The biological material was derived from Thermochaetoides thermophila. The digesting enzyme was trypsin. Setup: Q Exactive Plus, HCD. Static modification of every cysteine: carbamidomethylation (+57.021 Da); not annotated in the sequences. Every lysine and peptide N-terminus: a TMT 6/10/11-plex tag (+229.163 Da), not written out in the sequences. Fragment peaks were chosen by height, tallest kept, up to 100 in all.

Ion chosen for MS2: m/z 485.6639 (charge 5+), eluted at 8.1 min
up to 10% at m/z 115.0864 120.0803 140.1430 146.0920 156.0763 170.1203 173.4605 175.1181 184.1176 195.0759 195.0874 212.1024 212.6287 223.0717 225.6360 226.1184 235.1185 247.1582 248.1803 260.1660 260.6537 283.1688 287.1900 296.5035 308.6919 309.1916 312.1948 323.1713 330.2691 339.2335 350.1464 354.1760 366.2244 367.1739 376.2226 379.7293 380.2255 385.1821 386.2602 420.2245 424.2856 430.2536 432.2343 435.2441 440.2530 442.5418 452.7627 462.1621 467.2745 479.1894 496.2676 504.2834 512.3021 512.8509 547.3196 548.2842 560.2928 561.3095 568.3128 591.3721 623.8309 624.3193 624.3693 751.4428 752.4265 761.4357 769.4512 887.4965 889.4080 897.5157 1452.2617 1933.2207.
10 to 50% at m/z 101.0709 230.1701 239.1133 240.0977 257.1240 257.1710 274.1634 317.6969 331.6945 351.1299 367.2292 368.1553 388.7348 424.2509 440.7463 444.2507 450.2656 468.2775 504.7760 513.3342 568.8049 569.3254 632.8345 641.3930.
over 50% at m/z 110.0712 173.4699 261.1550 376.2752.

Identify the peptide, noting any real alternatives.
HTPPPQQQQQQQQQHK
Probability: 99%

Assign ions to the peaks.
110.0712: H immonium
376.2752: y1
468.2775: b2
513.3342: y2
230.1701: intact tag
101.0709: Q immonium
331.6945: b4++
568.8049: y7-NH3++
367.2292: b1
440.7463: y5-NH3++
632.8345: y8-NH3++
450.2656: b2-H2O
641.3930: y3
444.2507: b6++
504.7760: y6-NH3++
274.1634: b3-H2O++
257.1710: y2++
420.2245: internal PPPQ
769.4512: y4
624.3693: y3-NH3
752.4265: y4-NH3
385.1821: internal QQQ
435.2441: b6-H2O++
354.1760: internal PQQ
225.6360: b2-H2O++
548.2842: internal PPPQQ
887.4965: b6
283.1688: b3++
339.2335: a1
547.3196: b3-H2O
184.1176: b1++
380.2255: b5++
897.5157: y5
751.4428: y4-H2O
323.1713: internal PPQ

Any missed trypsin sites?
Missed sites: 0.

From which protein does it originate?
non-specific serine/threonine protein kinase (CTHT_0007100, G0RYL3, Chaetomium thermophilum), residues 756 to 771.

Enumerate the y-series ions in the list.
y1, y2, y3, y4 and y5.